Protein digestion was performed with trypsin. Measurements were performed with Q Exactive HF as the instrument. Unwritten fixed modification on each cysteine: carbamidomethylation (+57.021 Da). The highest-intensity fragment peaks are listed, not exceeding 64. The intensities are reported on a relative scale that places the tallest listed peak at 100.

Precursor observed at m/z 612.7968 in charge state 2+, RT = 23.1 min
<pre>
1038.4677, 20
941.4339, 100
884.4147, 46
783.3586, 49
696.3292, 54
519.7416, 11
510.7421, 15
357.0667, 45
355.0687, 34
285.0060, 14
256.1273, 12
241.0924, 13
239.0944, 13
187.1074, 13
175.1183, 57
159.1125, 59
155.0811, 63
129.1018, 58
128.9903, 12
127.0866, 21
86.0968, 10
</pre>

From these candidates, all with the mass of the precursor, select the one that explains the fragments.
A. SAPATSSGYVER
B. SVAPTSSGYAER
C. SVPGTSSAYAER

It's C: SVPGTSSAYAER. Matched b and y fragment ions: 2 for A, 4 for B and 8 for C.

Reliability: 99%
Fragment ions: 127.0866: internal PG-28, 155.0811: internal PG, 159.1125: a2, 175.1183: y1, 187.1074: b2, 256.1273: internal PGT, 510.7421: y10-18^2, 519.7416: y10^2, 696.3292: y6, 783.3586: y7, 884.4147: y8, 941.4339: y9, 1038.4677: y10